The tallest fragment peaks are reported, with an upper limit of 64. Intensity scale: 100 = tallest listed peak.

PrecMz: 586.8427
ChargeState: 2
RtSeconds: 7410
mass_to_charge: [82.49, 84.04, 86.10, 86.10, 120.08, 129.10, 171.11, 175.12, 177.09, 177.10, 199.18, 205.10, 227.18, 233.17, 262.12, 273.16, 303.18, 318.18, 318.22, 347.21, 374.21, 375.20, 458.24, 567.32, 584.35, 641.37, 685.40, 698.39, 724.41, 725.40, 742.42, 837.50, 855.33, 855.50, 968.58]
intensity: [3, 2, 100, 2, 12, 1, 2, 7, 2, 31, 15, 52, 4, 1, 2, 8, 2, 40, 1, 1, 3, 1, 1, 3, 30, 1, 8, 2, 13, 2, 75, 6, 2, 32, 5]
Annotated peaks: 175.12 is y1 | 303.18 is y2 | 374.21 is y3 | 584.35 is y5 | 685.40 is y6 | 742.42 is y7 | 855.50 is y8 | 205.10 is b2 | 318.18 is b3 | 567.32 is y5-NH3 | 724.41 is y7-H2O | 725.40 is y7-NH3 | 837.50 is y8-H2O | 177.10 is a2 | 171.11 is internal IG | 199.18 is internal LI-CO | 227.18 is internal LI | 84.04 is imm. Q-NH3 | 86.10 is imm. L/I | 120.08 is imm. F
Candidate sequences: {"GFLIGTPLAQR": 0.99}
Calculated mass: 1171.6713 Da | Explained intensity: 93% | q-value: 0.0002 | Neutral mass: 1171.671 Da | Residues whose order the peaks leave open: G1-F2, P7-L8

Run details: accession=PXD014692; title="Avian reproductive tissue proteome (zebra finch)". Material from Taeniopygia guttata was analysed. Sample conditions: run type: fraction series; extract: RIPA buffer protein extract, SDS-PAGE in-gel tryptic digest. The proteins were cleaved with trypsin. Peptides were fragmented with HCD and the spectra were recorded on Q Exactive.